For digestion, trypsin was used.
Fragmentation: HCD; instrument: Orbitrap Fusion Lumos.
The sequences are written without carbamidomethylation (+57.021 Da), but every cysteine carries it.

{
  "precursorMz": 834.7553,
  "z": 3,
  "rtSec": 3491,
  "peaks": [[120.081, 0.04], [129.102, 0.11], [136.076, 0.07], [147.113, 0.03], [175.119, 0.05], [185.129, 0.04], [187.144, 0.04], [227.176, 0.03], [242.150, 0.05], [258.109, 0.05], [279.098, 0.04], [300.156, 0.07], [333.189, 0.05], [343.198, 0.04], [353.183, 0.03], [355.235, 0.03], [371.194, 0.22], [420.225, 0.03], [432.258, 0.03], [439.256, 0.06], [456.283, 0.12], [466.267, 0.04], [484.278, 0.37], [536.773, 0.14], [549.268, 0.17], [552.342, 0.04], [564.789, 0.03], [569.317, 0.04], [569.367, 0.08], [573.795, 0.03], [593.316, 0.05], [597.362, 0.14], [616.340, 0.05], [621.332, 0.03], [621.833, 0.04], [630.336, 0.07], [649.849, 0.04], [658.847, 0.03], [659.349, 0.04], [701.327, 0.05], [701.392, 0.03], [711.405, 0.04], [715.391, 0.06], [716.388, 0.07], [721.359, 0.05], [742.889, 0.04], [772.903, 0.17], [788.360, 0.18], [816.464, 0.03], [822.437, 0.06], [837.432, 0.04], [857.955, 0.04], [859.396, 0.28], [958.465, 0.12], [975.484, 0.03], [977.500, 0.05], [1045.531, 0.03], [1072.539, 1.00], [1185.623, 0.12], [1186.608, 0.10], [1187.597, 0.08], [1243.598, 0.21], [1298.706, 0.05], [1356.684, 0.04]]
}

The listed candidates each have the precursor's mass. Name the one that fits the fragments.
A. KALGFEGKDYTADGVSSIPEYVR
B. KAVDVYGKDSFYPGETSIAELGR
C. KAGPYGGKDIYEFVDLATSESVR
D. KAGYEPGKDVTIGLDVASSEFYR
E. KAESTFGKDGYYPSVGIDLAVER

The answer is KAGYEPGKDVTIGLDVASSEFYR, option D. Ion matches (b and y): 2 for A, 2 for B, 3 for C, 18 for D and 4 for E.

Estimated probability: 0.99
Annotated peaks: 120.081 b3-H2O(2+) | 136.076 imm(Y) | 175.119 y1 | 343.198 KDV internal | 420.225 b4 | 549.268 b5 | 564.789 b11-H2O(2+) | 573.795 b11(2+) | 621.332 b12-H2O(2+) | 621.833 b12-H2O(2+) isotope | 630.336 b12(2+) | 658.847 b13(2+) | 659.349 b13(2+) isotope | 701.327 y5 | 715.391 b14(2+) | 772.903 b15(2+) | 788.360 y6 | 822.437 b16(2+) | 857.955 b17(2+) | 859.396 y7 | 958.465 y8 | 977.500 y18(2+) | 1045.531 b10 | 1243.598 y11 | 1356.684 y12
Another precursor seems to contribute: IAGELLPCVFHVSAR, 2+, precursor 834.95. Ions: 185.129 b2 | 242.150 b3 | 333.189 y3 | 371.194 b4 | 432.258 y4 | 484.278 b5 | 569.317 y5 | 597.362 b6 | 716.388 y6 | 975.484 y8 | 1072.539 y9 | 1185.623 y10 | 1298.706 y11